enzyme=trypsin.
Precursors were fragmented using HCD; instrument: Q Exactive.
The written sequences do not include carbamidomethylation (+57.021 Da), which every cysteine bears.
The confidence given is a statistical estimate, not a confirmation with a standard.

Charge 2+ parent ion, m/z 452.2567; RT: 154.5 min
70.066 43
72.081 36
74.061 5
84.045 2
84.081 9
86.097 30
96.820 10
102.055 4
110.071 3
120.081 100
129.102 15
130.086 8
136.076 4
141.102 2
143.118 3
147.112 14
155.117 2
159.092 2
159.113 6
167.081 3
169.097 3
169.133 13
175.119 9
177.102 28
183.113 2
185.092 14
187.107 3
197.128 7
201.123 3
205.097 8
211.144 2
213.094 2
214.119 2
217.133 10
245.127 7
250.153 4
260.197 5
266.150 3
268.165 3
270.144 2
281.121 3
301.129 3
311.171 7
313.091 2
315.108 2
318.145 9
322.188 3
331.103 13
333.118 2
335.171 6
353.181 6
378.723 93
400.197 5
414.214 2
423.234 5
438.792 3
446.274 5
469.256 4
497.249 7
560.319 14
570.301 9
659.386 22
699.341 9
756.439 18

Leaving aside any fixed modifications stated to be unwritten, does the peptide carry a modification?
Nope.

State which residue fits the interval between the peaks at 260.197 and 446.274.
The spacing comes out at 186.077. That corresponds to tryptophan (W), residue mass 186.079.

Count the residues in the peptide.
It has 7 residues.

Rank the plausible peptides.
- FPVNWLK (firm)

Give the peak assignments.
m/z 70.07: imm(P)
m/z 72.08: imm(V)
m/z 84.08: imm(K-NH3)
m/z 86.10: imm(L/I)
m/z 120.08: imm(F)
m/z 129.10: y1-H2O
m/z 130.09: y1-NH3
m/z 147.11: y1
m/z 159.09: imm(W)
m/z 169.13: internal PV-CO
m/z 197.13: internal PV
m/z 214.12: internal VN
m/z 217.13: a2
m/z 245.13: b2
m/z 260.20: y2
m/z 301.13: internal NW
m/z 311.17: internal PVN
m/z 378.72: y6++
m/z 400.20: internal VNW
m/z 414.21: internal NWL
m/z 446.27: y3
m/z 497.25: internal PVNW
m/z 560.32: y4
m/z 659.39: y5
m/z 756.44: y6

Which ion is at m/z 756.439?
Peak at m/z 756.439, assigned y6: the last 6 residues (PVNWLK), charge 1+.

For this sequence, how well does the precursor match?
Calc. m/z 452.2580, error -2.8 ppm.

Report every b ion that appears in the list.
b2.

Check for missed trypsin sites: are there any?
No, none.